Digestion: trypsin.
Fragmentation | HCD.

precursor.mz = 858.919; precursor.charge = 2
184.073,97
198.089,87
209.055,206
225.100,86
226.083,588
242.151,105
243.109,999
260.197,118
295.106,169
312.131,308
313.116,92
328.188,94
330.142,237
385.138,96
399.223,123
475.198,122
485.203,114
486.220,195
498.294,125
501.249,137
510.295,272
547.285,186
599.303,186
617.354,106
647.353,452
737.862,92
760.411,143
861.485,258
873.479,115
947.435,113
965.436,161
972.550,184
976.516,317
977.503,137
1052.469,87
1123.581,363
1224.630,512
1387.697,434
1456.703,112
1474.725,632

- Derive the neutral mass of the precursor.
  Subtract 1.00728 from the m/z and multiply the result by 2: 1715.823 Da.

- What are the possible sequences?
  NQSYTFDTIHSYIK
Posterior probability: 99%

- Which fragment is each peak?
  y(2) 260.197 | y(4) 510.295 | y(5) 647.353 | y(7) 861.485 | y(8) 976.516 | y(9) 1123.581 | y(10) 1224.630 | y(11) 1387.697 | y(12) 1474.725 | y(12)++ 737.862 | b(2) 243.109 | b(3) 330.142 | y(12)-H2O 1456.703 | b(2)-H2O 225.100 | b(2)-NH3 226.083 | b(3)-H2O 312.131 | b(3)-NH3 313.116 | b(4)-H2O 475.198 | b(9)-H2O 1052.469 | internal-IHSY 501.249